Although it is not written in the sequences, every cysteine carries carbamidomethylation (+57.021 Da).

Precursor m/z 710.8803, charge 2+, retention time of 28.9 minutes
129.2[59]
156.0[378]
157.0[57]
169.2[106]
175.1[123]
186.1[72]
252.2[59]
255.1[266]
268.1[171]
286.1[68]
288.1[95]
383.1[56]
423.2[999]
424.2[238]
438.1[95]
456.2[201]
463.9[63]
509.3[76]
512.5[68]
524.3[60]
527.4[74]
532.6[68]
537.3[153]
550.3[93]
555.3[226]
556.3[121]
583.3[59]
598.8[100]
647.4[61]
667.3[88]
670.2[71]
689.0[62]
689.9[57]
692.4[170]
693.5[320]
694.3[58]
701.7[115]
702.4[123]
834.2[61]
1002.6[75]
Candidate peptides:
- REEVEAAPVPAPR	0.60
Measured neutral mass: 1419.746 Da
Peak assignments:
129.2[59] "a1"
156.0[378] "?"
157.0[57] "?"
169.2[106] "?"
175.1[123] "y1"
186.1[72] "?"
252.2[59] "?"
255.1[266] "y2-NH3"
268.1[171] "b2-H2O"
286.1[68] "b2"
288.1[95] "?"
383.1[56] "?"
423.2[999] "y4-NH3"
424.2[238] "y4-NH3 M+1"
438.1[95] "?"
456.2[201] "?"
463.9[63] "?"
509.3[76] "?"
512.5[68] "?"
524.3[60] "?"
527.4[74] "?"
532.6[68] "?"
537.3[153] "?"
550.3[93] "?"
555.3[226] "?"
556.3[121] "?"
583.3[59] "?"
598.8[100] "?"
647.4[61] "?"
667.3[88] "?"
670.2[71] "?"
689.0[62] "?"
689.9[57] "?"
692.4[170] "?"
693.5[320] "?"
694.3[58] "?"
701.7[115] "precursor-H2O++"
702.4[123] "?"
834.2[61] "?"
1002.6[75] "?"

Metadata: Derived from Methylorubrum extorquens PA1. Sample details: strain: PA1; material: bacterial cells. The proteins were cleaved with trypsin. The mass spectrometer used was Orbitrap Fusion, with HCD as the fragmentation method. Expect fragment mass errors of up to 0.5 m/z.